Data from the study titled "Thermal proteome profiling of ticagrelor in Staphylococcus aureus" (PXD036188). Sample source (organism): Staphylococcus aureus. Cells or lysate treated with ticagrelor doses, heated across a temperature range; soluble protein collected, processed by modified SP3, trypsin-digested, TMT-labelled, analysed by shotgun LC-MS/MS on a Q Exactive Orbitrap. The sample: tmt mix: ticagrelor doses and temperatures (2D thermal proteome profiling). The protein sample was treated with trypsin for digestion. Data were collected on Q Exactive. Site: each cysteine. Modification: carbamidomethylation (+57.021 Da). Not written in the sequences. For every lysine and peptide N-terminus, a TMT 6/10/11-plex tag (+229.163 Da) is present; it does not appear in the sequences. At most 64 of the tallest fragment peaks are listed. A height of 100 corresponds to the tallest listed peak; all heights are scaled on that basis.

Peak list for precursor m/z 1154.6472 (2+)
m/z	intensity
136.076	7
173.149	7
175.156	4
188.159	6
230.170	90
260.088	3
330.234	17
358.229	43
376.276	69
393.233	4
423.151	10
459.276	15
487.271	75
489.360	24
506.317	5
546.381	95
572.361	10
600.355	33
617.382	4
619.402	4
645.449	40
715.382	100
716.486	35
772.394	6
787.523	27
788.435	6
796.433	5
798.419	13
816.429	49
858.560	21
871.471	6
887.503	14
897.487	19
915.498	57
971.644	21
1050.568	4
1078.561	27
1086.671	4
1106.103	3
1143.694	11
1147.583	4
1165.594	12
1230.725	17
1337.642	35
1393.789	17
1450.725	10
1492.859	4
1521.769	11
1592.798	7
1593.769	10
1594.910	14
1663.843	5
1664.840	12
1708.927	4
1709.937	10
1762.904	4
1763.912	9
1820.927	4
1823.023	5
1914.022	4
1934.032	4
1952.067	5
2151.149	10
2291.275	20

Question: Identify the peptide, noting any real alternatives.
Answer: QEIDTVYSGDIAAAVGLK (confidence 0.99)

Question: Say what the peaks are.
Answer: 136.076: imm Y, 230.170: intact tag, 260.088: int. SGD, 330.234: a1, 358.229: b1, 376.276: y1, 423.151: int. YSGD, 459.276: a2, 487.271: b2, 489.360: y2, 546.381: y3, 600.355: b3, 645.449: y4, 715.382: b4, 716.486: y5, 787.523: y6, 788.435: a5, 798.419: b5-H2O, 816.429: b5, 858.560: y7, 887.503: a6, 897.487: b6-H2O, 915.498: b6, 971.644: y8, 1050.568: a7, 1078.561: b7, 1086.671: y9, 1143.694: y10, 1147.583: b8-H2O, 1165.594: b8, 1230.725: y11, 1337.642: b10, 1393.789: y12, 1450.725: b11, 1492.859: y13, 1521.769: b12, 1592.798: b13, 1663.843: b14, 1708.927: y15, 1762.904: b15, 1934.032: y17-NH3

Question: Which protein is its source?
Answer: Elongation factor G (fusA, P68790), residues 364 to 381; number of other genes with the same peptide: 1.

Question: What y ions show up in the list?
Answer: y1, y2, y3, y4, y5, y6, y7, y8, y9, y10, y11, y12, y13 and y15.